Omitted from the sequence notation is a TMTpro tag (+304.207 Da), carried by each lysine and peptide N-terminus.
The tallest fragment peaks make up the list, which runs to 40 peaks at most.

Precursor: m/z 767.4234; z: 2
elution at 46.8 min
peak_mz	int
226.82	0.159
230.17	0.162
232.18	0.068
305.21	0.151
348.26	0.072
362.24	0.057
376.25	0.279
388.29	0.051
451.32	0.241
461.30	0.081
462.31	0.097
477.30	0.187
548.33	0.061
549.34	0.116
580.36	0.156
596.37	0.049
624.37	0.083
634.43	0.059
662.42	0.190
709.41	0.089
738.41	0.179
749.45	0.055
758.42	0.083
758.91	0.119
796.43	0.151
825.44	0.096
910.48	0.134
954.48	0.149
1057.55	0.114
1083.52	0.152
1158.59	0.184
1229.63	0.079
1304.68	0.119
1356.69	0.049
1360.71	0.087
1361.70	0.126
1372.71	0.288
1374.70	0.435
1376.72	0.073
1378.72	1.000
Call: ATFNSEEK
Match probability: 0.99
Chemical formula: C55[13C]14H110N12[15N]4O22
Share of listed intensity explained: 44%
Cleavages seen: 7 of 7
Residues the ladder does not order: none
Peak annotations:
mz,ion
305.21,whole tag
348.26,a1
376.25,b1
451.32,y1
477.30,b2
580.36,y2
596.37,a3
624.37,b3
709.41,y3
738.41,b4
758.42,precursor-18^2+
758.91,precursor-17^2+
796.43,y4
825.44,b5
910.48,y5
954.48,b6
1057.55,y6
1083.52,b7
1158.59,y7

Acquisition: enzyme=trypsin. Source instrument: Orbitrap Fusion Lumos.